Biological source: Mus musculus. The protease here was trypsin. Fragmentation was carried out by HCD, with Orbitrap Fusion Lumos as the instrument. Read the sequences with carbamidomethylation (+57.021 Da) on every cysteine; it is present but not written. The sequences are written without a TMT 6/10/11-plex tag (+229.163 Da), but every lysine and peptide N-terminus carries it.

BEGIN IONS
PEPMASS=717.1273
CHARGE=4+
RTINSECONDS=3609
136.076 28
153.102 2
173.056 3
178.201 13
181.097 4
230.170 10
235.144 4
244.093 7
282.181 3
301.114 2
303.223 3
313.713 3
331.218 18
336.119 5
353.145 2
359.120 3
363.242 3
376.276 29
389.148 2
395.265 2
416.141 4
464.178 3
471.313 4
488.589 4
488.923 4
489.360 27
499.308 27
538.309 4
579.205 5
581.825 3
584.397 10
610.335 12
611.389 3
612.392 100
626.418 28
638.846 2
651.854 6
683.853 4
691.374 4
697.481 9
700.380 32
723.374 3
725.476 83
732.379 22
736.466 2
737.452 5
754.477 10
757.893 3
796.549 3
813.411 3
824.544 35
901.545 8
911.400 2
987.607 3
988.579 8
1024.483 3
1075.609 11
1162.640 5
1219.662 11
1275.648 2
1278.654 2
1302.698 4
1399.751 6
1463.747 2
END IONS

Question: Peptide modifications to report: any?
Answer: Yes. Modification list: oxidation on M13.

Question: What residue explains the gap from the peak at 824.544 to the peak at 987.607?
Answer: It works out to 163.063, which fits tyrosine (Y) (residue mass 163.063).

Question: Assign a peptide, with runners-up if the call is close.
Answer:
1) TPALIVYGDQDPM(+15.99)GSSSFQHLK: very high

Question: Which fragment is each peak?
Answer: 136.08: imm(Y), 173.06: int(GD), 230.17: cleaved tag, 244.09: int(DQ), 282.18: int(PAL), 301.11: int(GDQ), 303.22: a1, 313.71: y3^2+, 331.22: b1, 336.12: int(YGD), 359.12: int(DQD), 376.28: y1, 389.15: int(PM(+15.99)GS), 395.27: int(PALI), 416.14: int(GDQD), 464.18: int(YGDQ), 471.31: a3, 488.59: y11^3+, 488.92: y11^3+ isotope, 489.36: y2, 499.31: b3, 538.31: y7^2+, 581.83: y8^2+, 584.40: a4, 610.34: y9^2+, 612.39: b4, 626.42: y3, 651.85: y10-64^2+, 683.85: y10^2+, 697.48: a5, 700.38: y11-64^2+, 723.37: y11-18^2+, 725.48: b5, 732.38: y11^2+, 736.47: y4-18, 737.45: y4-17, 754.48: y4, 796.55: a6, 813.41: y20^3+, 824.54: b6, 901.55: y5, 987.61: b7, 988.58: y6, 1075.61: y7, 1162.64: y8, 1219.66: y9, 1302.70: y10-64, 1399.75: y11-64, 1463.75: y11